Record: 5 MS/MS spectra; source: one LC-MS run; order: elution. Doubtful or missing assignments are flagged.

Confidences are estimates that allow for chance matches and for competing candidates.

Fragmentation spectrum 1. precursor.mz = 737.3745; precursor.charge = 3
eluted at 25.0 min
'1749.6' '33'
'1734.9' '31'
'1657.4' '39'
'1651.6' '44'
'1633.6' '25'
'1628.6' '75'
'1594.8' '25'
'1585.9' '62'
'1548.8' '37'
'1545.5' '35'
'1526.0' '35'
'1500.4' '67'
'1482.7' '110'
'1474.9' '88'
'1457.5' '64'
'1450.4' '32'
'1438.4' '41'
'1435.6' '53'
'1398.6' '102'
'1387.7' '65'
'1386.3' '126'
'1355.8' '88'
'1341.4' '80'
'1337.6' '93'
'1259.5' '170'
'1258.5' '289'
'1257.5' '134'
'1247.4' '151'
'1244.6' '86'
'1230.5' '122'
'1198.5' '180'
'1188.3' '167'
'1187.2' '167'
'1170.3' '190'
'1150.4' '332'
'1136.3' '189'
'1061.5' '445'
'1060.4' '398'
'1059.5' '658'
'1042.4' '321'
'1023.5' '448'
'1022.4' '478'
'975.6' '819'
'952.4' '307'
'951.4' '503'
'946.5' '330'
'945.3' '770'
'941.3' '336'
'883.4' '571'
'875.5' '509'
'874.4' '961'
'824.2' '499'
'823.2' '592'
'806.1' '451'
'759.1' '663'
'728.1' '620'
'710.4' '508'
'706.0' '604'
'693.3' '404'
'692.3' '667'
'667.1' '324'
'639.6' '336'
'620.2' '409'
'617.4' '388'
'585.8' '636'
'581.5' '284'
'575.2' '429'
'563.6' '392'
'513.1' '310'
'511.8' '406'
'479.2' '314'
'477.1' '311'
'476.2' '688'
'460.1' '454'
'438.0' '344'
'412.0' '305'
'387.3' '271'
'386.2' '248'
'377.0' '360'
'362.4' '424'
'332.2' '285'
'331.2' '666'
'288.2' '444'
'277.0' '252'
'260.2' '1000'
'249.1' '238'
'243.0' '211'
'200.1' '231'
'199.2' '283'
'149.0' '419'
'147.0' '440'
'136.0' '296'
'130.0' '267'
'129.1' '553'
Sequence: MQALHELQAQNADNEQKIK picked at isotope +1
Probability: 99%
Next best: nothing close
PTMs: none
Elemental formula: C92H153N29O32S
Theoretical neutral mass: 2208.0957 Da
Explained intensity: 43%
Backbone bonds with an ion: 13 of 18
Assigned peaks:
- 129.1: y1-H2O
- 147.0: y1
- 243.0: b2-NH3 or y2-NH3
- 260.2: y2
- 331.2: b3
- 476.2: b8²⁺
- 511.8: b9²⁺
- 581.5: b5
- 710.4: b6
- 823.2: b7
- 874.4: y7
- 875.5: y7 iso1
- 883.4: y15²⁺
- 945.3: y8
- 946.5: y8 iso1
- 951.4: b8
- 952.4: b8 iso1
- 975.6: y17²⁺ or b17²⁺
- 1022.4: b9
- 1059.5: y9
- 1060.4: y9 iso1
- 1150.4: b10
- 1247.4: b11-NH3
- 1258.5: y11
- 1259.5: y11 iso1
- 1450.4: b13
- 1482.7: y13-NH3
- 1628.6: y14

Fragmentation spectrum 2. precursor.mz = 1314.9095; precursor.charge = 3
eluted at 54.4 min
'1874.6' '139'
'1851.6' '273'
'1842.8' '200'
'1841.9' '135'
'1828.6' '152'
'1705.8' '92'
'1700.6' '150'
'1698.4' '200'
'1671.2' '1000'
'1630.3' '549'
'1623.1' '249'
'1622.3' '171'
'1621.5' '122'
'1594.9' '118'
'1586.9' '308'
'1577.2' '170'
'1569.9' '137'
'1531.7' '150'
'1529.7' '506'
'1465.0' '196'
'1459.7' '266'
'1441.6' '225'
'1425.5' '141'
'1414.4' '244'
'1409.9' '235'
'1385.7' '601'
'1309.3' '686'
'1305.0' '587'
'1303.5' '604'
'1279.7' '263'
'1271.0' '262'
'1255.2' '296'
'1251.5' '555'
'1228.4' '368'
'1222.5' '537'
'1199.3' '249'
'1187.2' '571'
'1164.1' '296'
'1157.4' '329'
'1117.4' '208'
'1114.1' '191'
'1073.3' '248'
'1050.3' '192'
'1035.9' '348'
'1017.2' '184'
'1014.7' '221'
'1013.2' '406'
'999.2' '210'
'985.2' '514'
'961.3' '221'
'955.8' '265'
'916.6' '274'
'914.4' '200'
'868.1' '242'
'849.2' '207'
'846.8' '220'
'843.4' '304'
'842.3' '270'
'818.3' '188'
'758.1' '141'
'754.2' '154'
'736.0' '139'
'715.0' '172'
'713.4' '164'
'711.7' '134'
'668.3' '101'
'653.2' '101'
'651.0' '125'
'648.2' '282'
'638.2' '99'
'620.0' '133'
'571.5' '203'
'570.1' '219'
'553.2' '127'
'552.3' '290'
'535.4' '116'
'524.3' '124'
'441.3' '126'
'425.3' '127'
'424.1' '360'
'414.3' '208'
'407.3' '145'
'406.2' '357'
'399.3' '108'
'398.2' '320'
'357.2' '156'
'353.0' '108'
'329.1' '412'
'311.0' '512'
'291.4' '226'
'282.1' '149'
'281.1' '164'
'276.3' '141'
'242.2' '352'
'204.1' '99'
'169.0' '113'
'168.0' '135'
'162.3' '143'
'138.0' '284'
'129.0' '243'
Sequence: LQSLQISNEKEDDENENKEEQGADWEESGGFGSDK picked at isotope +1
Probability: 98%
Next best: nothing close
PTMs: none
Elemental formula: C162H245N45O70
Theoretical neutral mass: 3940.6995 Da
Explained intensity: 29%
Backbone bonds with an ion: 17 of 34
Assigned peaks:
- 242.2: b2
- 329.1: b3
- 406.2: y4
- 552.3: b5-H2O
- 571.5: b10²⁺
- 754.2: y8
- 914.4: y17²⁺
- 985.2: b17-H2O²⁺
- 1035.9: y19²⁺
- 1157.4: y21²⁺
- 1187.2: b20²⁺
- 1251.5: b21²⁺
- 1279.7: b22²⁺
- 1385.7: b12
- 1441.6: y14
- 1465.0: y26²⁺
- 1529.7: y27²⁺
- 1586.9: y28²⁺
- 1594.9: b27²⁺
- 1630.3: y29²⁺
- 1698.4: y16

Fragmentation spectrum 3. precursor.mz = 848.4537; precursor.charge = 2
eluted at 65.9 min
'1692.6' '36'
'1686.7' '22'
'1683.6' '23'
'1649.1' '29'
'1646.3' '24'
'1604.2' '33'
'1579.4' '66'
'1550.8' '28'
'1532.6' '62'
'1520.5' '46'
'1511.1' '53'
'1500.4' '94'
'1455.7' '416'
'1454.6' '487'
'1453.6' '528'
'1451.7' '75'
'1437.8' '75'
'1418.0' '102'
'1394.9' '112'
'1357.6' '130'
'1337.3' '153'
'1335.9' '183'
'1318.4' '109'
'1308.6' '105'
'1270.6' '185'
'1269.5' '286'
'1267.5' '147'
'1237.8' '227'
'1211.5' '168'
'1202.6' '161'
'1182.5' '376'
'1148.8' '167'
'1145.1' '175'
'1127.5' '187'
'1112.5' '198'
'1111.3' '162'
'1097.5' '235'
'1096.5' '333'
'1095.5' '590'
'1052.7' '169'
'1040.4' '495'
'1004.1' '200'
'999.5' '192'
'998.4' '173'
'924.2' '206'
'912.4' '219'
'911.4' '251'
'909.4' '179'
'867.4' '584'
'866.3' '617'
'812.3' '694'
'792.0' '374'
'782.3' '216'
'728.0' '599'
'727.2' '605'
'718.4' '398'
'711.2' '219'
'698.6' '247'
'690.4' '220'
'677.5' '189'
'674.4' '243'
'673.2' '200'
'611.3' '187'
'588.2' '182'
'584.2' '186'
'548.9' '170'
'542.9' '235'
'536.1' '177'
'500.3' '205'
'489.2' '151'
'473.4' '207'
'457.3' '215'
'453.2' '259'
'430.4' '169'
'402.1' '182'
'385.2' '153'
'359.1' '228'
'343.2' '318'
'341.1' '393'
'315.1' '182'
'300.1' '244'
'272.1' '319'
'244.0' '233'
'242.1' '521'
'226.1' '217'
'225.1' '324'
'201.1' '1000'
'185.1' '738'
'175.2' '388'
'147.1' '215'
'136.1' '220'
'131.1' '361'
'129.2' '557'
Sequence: LQPSSSPDALDQLPVK picked at isotope +1
Probability: 95%
Next best: nothing close
PTMs: none
Elemental formula: C74H123N19O26
Theoretical neutral mass: 1693.8887 Da
Explained intensity: 30%
Backbone bonds with an ion: 8 of 15
Assigned peaks:
- 147.1: y1
- 225.1: b2-NH3
- 242.1: b2
- 343.2: y3
- 584.2: y5
- 727.2: y14²⁺
- 782.3: y15-H2O²⁺
- 812.3: b8 or y7
- 866.3: b9-NH3
- 998.4: y9
- 1095.5: y10
- 1096.5: y10 iso1
- 1111.3: b11
- 1182.5: y11
- 1211.5: a12
- 1269.5: y12
- 1270.6: y12 iso1
- 1453.6: y14
- 1454.6: y14 iso1

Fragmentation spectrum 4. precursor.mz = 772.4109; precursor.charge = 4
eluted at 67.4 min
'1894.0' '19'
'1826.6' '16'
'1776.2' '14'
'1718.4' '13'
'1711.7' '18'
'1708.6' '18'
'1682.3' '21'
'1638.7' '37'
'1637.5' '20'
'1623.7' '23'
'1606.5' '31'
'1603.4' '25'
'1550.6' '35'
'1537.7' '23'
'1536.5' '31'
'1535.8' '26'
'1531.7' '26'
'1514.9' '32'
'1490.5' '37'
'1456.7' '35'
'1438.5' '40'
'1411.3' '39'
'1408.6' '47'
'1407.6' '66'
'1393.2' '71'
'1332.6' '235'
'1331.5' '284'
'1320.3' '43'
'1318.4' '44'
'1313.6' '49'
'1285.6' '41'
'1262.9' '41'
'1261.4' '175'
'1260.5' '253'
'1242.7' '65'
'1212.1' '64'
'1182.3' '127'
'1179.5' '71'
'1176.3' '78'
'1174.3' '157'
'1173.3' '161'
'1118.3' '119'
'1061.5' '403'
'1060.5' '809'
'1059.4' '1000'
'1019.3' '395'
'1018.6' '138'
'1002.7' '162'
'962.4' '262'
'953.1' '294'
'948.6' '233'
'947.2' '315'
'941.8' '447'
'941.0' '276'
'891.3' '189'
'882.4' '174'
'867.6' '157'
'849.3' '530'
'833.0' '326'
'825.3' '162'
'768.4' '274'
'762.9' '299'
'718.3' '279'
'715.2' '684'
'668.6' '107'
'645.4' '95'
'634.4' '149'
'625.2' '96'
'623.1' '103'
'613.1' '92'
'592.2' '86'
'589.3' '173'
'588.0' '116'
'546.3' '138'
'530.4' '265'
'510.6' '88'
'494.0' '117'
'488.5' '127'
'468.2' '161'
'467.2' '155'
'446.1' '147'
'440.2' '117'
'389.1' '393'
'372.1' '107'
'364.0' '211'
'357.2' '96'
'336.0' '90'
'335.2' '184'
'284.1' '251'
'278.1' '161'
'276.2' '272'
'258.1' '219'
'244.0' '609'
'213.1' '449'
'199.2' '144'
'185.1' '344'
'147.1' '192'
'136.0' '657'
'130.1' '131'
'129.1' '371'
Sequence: LLHEVQELTQEVEKTQSTVKESAAEEK picked at isotope +3
Probability: 90%
Next best: nothing close
PTMs: none
Elemental formula: C131H219N35O50
Theoretical neutral mass: 3082.5670 Da
Explained intensity: 27%
Backbone bonds with an ion: 14 of 26
Assigned peaks:
- 129.1: y1-H2O
- 147.1: y1
- 199.2: a2
- 258.1: y2-H2O
- 276.2: y2
- 364.0: b3
- 446.1: y8²⁺
- 546.3: y10²⁺
- 592.2: b5
- 634.4: y6
- 768.4: y14²⁺
- 833.0: y15²⁺
- 849.3: b7
- 882.4: y16²⁺
- 891.3: y8
- 947.2: y17²⁺
- 953.1: y25³⁺ or b16²⁺
- 962.4: b8
- 1118.3: y20²⁺
- 1260.5: b22-NH3²⁺ or b22-H2O²⁺
- 1320.3: b11
- 1407.6: y13
- 1408.6: y13 iso1
- 1531.7: b13-NH3
- 1535.8: y14

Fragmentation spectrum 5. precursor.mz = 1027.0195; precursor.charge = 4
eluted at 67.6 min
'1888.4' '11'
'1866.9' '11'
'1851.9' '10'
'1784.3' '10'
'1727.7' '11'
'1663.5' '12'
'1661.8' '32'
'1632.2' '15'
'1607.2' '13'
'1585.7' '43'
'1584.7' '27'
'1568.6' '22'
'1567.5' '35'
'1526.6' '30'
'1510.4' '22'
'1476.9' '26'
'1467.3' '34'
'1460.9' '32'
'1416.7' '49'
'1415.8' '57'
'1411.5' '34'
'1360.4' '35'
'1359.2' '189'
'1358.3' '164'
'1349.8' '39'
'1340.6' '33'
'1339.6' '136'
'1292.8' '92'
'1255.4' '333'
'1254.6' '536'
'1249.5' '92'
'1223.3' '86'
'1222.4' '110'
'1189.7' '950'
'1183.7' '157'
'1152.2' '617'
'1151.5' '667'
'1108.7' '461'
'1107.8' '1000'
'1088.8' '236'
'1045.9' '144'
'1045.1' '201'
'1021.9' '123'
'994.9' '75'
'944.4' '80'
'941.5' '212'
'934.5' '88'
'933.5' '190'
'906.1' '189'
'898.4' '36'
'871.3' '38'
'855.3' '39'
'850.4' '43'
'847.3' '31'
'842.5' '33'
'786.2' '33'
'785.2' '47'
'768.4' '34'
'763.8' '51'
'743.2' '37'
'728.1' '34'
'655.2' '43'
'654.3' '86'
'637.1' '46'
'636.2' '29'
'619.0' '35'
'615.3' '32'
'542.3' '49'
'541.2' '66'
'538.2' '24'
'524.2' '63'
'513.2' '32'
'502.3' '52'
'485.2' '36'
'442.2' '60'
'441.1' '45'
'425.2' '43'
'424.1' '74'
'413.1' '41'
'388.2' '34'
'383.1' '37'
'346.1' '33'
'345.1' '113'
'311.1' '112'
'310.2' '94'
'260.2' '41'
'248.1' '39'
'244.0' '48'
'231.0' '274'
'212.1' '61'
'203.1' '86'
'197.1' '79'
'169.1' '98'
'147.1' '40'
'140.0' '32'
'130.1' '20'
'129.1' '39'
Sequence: TENPVLMGMSSQN[Deamidated]GQLRGPLKPNAGPGGGGTQTQQINQLK
Probability: 75%
Next best: TENPVLMGMSSQNGQLRGPLKPN[Deamidated]AGPGGGGTQTQQINQLK - 5%
These differ only in where the modification sits.
Assigned peaks, taking the likeliest candidate:
- 129.1: y1-H2O
- 147.1: y1
- 203.1: a2
- 231.0: b2
- 260.2: y2
- 345.1: b3
- 388.2: y3
- 424.1: b4-H2O
- 442.2: b4
- 485.2: y4-NH3
- 502.3: y4
- 524.2: b5-NH3
- 541.2: b5
- 615.3: y5
- 636.2: b6-H2O
- 654.3: b6
- 655.2: b6 iso1
- 768.4: b7-NH3
- 785.2: b7
- 842.5: b8
- 906.1: y27³⁺ or b27-H2O³⁺
- 933.5: y19²⁺
- 1045.1: y31³⁺ or y21-H2O²⁺
- 1088.8: y32³⁺
- 1107.8: y33³⁺
- 1151.5: y34³⁺
- 1183.7: y10-H2O
- 1222.4: y36³⁺
- 1254.6: y37³⁺
- 1292.8: y38³⁺
- 1358.3: y27²⁺ or b27-H2O²⁺

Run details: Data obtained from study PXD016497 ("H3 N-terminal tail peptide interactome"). Biological source: Xenopus laevis. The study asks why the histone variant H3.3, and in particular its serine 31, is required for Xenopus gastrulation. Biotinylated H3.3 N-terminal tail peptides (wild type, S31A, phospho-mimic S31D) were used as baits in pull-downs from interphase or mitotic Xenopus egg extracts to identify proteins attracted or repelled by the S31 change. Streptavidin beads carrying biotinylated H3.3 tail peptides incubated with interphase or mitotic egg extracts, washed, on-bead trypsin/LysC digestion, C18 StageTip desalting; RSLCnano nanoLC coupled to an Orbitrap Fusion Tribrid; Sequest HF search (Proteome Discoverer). Sample conditions: material: egg extract; extract: biotinylated H3.3 N-terminal tail peptide pull-down, streptavidin beads. The protein sample was treated with trypsin for digestion. Fragment ions were generated by HCD. The fragment scans are low resolution (about ±0.5 m/z).